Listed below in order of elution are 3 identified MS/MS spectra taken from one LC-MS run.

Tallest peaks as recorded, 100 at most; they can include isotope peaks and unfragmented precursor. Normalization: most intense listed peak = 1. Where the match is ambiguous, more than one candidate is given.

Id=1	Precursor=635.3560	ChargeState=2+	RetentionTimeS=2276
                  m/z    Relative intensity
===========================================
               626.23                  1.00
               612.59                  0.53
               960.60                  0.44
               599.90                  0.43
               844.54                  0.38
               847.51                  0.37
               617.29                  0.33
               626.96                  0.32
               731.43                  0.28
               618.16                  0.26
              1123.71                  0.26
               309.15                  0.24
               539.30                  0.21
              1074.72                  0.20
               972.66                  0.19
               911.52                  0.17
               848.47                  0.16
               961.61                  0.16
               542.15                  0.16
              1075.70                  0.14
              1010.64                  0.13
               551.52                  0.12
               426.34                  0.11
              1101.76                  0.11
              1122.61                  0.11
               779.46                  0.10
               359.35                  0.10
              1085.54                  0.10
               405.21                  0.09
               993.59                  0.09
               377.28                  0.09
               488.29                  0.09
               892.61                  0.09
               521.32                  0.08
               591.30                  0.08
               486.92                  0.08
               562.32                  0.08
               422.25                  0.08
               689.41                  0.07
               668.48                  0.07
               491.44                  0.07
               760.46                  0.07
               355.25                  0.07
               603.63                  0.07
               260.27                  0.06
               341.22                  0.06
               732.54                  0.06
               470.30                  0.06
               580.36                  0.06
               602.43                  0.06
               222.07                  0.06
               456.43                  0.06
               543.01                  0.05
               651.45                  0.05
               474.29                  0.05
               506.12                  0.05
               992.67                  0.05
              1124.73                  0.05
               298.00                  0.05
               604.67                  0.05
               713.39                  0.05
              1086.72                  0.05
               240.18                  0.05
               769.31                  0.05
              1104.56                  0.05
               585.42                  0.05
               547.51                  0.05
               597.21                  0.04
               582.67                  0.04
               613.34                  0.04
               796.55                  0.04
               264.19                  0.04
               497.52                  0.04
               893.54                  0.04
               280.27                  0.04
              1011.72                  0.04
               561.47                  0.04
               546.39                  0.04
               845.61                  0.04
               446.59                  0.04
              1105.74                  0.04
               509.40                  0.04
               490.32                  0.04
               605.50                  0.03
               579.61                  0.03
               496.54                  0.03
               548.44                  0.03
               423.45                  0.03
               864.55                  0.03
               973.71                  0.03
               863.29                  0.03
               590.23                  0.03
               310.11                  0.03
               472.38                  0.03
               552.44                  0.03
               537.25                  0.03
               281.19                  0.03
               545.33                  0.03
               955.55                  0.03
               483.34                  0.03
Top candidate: APEKIEQDVIK, 99%
Theoretical neutral mass: 1268.6976 Da; Bond coverage: 10 of 10; Taxon: Bacillus subtilis
Ions assigned:
626.23  p-H2O^2
599.90  y10^2
844.54  y7
731.43  y6
1123.71  b10
539.30  b5
972.66  y8
911.52  b8
1010.64  b9
551.52  y9^2
426.34  b4
1101.76  y9
779.46  b7-NH3
359.35  y3
993.59  b9-NH3
521.32  b5-H2O
486.92  y8^2
668.48  b6
260.27  y2
732.54  y6 13C
602.43  y5
651.45  b6-NH3
474.29  y4
992.67  b9-H2O
1124.73  b10 13C
713.39  y6-H2O
585.42  y5-NH3
796.55  b7
280.27  b3-H2O
1011.72  b9 13C
845.61  y7 13C
973.71  y8 13C

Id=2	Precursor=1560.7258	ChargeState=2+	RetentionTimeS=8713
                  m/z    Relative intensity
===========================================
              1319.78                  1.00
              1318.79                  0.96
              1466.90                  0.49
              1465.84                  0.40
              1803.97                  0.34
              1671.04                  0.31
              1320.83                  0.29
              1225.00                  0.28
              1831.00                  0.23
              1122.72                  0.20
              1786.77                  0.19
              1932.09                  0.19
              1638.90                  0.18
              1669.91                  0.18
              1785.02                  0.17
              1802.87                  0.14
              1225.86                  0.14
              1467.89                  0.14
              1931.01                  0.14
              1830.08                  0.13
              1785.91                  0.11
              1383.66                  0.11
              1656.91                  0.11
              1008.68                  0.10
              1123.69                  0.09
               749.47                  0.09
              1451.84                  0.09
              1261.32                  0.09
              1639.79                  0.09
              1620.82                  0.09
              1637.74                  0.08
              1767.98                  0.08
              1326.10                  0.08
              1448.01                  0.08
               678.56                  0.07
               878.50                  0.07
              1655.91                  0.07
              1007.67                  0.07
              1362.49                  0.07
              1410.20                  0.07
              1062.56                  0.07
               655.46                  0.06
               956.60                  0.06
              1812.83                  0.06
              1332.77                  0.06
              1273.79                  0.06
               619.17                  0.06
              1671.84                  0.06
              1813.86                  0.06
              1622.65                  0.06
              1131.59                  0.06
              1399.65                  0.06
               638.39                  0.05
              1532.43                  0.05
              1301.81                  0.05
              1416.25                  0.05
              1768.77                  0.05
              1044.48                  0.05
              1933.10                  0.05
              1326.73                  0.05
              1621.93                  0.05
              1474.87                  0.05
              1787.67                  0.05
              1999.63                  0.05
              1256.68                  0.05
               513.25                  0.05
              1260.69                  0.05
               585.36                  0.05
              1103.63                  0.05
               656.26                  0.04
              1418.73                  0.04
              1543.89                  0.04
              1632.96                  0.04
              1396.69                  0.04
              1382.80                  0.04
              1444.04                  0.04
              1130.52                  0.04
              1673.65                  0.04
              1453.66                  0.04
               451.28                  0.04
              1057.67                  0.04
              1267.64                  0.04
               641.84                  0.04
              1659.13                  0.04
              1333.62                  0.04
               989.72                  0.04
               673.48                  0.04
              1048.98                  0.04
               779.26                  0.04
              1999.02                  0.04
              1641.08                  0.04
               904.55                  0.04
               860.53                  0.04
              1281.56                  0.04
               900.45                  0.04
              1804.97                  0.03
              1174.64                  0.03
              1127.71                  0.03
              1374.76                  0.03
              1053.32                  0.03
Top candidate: ATIANMAPEYGATC(+57.02)GFFPVDEEALNYLR, 99%
Theoretical neutral mass: 3119.4369 Da; Bond coverage: 15 of 27; Taxon: Bacillus subtilis
Ions assigned:
1318.79  y11
1465.84  y12
1225.00  y21^2
1122.72  y9
1932.09  y16 13C
1638.90  b16-NH3
1669.91  y14
1785.02  b17-H2O
1802.87  b17
1931.01  y16
1830.08  y15
1785.91  b17-H2O 13C
1123.69  y9 13C
749.47  y6
1451.84  b14
1639.79  b16-NH3 13C
1637.74  b16-H2O
678.56  y5
878.50  y7
1655.91  b16
1007.67  y8
1062.56  b10
655.46  b7-H2O
1812.83  y15-NH3
1273.79  b13-H2O
1813.86  y15-NH3 13C
1301.81  y11-NH3
1474.87  y26^2
585.36  b6-NH3
1382.80  y24^2
451.28  y3
673.48  b7
1999.02  b19
860.53  y7-H2O

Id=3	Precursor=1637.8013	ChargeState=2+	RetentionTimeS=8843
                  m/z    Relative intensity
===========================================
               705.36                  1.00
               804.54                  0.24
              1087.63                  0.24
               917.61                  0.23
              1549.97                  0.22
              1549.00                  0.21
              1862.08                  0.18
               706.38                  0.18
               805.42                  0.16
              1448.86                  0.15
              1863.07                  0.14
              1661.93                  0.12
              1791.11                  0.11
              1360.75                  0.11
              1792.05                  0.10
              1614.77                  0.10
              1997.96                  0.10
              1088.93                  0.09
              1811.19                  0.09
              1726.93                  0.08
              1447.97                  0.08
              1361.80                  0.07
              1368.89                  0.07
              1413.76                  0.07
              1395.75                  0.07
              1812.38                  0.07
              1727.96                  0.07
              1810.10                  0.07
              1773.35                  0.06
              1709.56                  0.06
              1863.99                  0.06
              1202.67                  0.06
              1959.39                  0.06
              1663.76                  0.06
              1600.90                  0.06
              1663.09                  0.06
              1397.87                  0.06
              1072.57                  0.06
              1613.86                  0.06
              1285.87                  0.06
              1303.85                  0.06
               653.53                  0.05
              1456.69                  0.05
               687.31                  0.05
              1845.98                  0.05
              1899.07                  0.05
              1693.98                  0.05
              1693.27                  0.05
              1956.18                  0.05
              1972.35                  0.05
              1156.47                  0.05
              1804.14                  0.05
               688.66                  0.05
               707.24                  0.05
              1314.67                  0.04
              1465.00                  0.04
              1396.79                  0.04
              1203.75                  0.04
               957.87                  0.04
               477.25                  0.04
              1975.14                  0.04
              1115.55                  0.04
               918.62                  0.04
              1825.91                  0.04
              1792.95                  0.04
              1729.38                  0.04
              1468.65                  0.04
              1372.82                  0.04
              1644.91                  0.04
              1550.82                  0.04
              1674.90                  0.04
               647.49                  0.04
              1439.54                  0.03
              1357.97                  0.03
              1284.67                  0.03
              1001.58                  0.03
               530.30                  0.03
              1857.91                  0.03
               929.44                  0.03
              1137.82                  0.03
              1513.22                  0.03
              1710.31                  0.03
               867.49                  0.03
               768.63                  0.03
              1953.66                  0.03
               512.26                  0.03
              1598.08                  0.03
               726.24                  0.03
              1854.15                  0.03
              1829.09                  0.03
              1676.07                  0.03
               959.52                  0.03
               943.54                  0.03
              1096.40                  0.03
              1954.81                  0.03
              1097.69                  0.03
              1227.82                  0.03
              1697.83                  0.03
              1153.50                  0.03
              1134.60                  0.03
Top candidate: WINAEEVTENNIAELTSGTDGIIVPGGFGDR, 99%
Theoretical neutral mass: 3273.5790 Da; Bond coverage: 15 of 30; Taxon: Bacillus subtilis
Ions assigned:
705.36  y7
804.54  y8
1087.63  y11
917.61  y9
1549.97  y16 13C
1549.00  y16
1862.08  y19
706.38  y7 13C
805.42  y8 13C
1863.07  y19 13C
1661.93  y17
1791.11  y18
1360.75  y14
1792.05  y18 13C
1726.93  b15
1447.97  y15
1361.80  y14 13C
1413.76  b12
1727.96  b15 13C
1202.67  y12
1663.09  y17 13C
1072.57  b9
1613.86  b14
1303.85  y13
1203.75  y12 13C
477.25  y4-NH3
1975.14  y20
918.62  y9 13C
1644.91  y17-NH3
943.54  b8

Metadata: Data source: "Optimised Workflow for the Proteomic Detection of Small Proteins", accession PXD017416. Species of origin: Bacillus subtilis subsp. subtilis str. 168. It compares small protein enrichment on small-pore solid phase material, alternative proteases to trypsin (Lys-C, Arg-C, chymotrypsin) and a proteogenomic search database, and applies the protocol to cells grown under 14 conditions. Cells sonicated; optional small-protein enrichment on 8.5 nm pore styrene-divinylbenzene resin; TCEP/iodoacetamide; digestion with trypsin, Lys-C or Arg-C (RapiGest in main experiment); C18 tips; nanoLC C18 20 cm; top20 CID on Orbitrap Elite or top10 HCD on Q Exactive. Experimental condition: strain: 168 trp+; material: cells; extract: trypsin digest; method: LTQ Orbitrap Elite, CID. Digestion protease: trypsin. The fragmentation method was CID. Fragments were measured at unit resolution, so match them within 0.5 m/z.